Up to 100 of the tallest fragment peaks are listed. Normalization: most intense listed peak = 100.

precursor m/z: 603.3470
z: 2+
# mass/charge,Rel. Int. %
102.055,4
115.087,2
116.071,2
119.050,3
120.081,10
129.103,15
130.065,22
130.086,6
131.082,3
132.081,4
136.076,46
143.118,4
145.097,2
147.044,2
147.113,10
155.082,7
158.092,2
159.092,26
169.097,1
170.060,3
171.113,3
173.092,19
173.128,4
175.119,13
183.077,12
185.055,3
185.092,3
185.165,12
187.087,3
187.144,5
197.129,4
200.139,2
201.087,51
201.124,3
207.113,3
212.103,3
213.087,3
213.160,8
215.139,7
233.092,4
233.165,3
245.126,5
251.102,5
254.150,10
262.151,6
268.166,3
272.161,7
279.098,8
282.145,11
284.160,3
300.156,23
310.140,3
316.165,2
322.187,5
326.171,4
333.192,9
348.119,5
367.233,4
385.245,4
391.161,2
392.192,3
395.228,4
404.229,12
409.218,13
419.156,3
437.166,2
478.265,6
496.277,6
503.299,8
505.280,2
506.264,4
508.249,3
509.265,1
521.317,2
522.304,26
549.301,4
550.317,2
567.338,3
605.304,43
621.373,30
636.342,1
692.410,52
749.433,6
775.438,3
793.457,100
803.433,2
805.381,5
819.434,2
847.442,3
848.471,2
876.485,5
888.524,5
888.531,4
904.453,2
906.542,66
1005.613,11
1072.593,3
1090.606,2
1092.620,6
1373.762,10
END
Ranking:
* EAVLTAVLFSR, almost certain
PTMs: none
Calculated mass: 1204.6816 Da
Bonds covered: 9 of 10
Neutral mass: 1204.679 Da
Residues whose order the peaks leave open: E1-A2
Peaks accounted for: {"y7": 793.457, "y8": 906.542, "y6": 692.410, "b2": 201.087, "y5": 621.373, "y4": 522.304, "b3": 300.156, "a2": 173.092, "y3": 409.218, "y1": 175.119, "int VL-CO": 185.165, "b2-H2O": 183.077, "y9": 1005.613, "b3-H2O": 282.145, "immonium F": 120.081, "int VL": 213.160, "int LT": 215.139, "a3": 272.161, "y2": 262.151, "b5-H2O": 496.277, "int LT-CO": 187.144, "y2-NH3": 245.126, "int LT-H2O": 197.129, "b4-H2O": 395.228, "int AVLT": 385.245, "int AV-CO": 143.118, "a1": 102.055, "y8-H2O": 888.531, "y3-NH3": 392.192, "int AV": 171.113, "y1-NH3": 158.092, "y4-NH3": 505.280}

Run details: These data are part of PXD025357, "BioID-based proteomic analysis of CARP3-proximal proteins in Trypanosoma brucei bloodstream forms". The sample was sourced from Trypanosoma brucei. Experimental condition: material: cells; time: bloodstream form. The protein sample was treated with trypsin for digestion. MS/MS acquired on Q Exactive. Fragment m/z values are singly charged equivalents where a charge could be assigned, and as recorded otherwise.